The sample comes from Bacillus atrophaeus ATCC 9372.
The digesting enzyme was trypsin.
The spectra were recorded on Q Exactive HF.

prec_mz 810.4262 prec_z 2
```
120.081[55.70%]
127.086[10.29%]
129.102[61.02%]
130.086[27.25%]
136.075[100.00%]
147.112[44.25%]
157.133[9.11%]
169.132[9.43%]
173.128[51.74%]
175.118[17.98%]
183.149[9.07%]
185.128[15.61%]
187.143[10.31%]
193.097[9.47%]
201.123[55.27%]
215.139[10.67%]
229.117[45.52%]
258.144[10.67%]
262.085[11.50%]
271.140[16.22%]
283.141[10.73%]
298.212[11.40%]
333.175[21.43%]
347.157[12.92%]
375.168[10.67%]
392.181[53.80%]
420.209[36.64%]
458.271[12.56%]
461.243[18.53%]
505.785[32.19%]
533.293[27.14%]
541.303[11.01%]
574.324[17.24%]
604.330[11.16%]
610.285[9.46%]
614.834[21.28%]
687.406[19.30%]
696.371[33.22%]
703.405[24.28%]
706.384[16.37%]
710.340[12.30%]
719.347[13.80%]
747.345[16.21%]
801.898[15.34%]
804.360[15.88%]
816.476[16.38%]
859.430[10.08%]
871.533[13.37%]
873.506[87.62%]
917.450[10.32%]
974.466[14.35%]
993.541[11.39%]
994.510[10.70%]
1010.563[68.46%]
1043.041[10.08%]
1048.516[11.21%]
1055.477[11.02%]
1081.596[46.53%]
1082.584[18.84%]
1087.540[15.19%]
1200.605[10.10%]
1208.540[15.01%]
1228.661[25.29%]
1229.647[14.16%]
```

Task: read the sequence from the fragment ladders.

The 2+ precursor ion, m/z 810.4262, has neutral mass 1618.838 Da.

y series, C-terminal end first, starting from the mass of water plus a proton (19.018):
y1 147.112: +128.094 = K
y? 333.175: +186.063 = possibly W, or A + D, or E + G
y? 420.209: +87.034 = S
y? 533.293: +113.084 = L/I
y? 703.405: +170.112 = possibly A + V, or G + L/I
y? 816.476: +113.071 = L/I
y? 873.506: +57.030 = G
y? 1010.563: +137.057 = H
y? 1081.596: +71.033 = A
y? 1228.661: +147.065 = F
Whole peptide (MH+) minus the last y ion: 391.18 = a gap, left open

Stepping through the b ions from the N-terminus, beginning from a proton (1.007):
b2 229.117: +228.110 = possibly D + L/I, or E + V, or M + P
b3 392.181: +163.064 = Y
b5 610.285: +218.104 = possibly A + F
b6 747.345: +137.060 = H
b7 804.360: +57.015 = G
b8 917.450: +113.090 = L/I
b9 974.466: +57.016 = G
b10 1087.540: +113.074 = L/I

Sequence with mass gaps: <gap 228.110>YFAHGLGLLS<gap 186.063>K. L stands for leucine or isoleucine, which have the same mass.

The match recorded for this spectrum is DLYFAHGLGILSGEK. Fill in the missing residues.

The gap of 228.110 is DL, calculated 228.111.
The gap of 186.063 is GE, calculated 186.064.
Its calculated mass is 1618.836 Da, and the precursor gives 1618.838.

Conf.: 99%
Interpreted peaks:
136.075  Y immonium
873.506  y9
1010.563  y10
129.102  y1-H2O
120.081  F immonium
201.123  a2
392.181  b3
1081.596  y11
229.117  b2
147.112  y1
420.209  y4
696.371  y13²⁺
505.785  y10²⁺
130.086  y1-NH3
533.293  y5
1228.661  y12
703.405  y7
333.175  y3
614.834  y12²⁺
816.476  y8
747.345  b6
804.360  b7
801.898  precursor-NH3²⁺
1087.540  b10
974.466  b9
719.347  a6
993.541  y10-NH3
541.303  y11²⁺
258.144  y2-H2O
917.450  b8
610.285  b5